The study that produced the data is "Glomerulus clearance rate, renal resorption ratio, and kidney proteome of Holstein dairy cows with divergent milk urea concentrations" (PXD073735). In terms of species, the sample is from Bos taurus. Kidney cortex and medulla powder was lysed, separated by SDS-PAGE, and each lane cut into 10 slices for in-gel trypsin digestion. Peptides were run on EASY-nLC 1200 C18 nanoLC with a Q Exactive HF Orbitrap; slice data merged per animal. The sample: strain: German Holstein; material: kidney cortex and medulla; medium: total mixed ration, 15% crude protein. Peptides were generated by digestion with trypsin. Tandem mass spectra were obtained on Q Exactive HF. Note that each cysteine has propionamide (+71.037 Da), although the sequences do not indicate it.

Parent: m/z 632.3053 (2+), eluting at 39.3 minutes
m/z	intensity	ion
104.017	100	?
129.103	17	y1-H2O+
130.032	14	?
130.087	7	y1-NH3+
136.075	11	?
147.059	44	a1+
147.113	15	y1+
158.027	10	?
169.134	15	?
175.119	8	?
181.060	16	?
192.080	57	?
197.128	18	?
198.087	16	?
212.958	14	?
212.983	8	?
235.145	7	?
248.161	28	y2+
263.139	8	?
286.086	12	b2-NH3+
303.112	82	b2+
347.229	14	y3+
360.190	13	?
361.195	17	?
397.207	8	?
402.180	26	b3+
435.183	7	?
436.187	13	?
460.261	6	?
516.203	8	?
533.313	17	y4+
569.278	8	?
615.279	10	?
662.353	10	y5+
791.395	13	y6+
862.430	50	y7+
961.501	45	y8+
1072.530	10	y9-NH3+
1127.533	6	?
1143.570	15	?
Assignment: CQVAEEWVTK - 99%
Molecular formula: C55H86N14O18S
Monoisotopic mass: 1262.5965 Da
Error: -0.4 ppm
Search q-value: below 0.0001
Organism: Bos taurus
Residues the ladder does not order: C1-Q2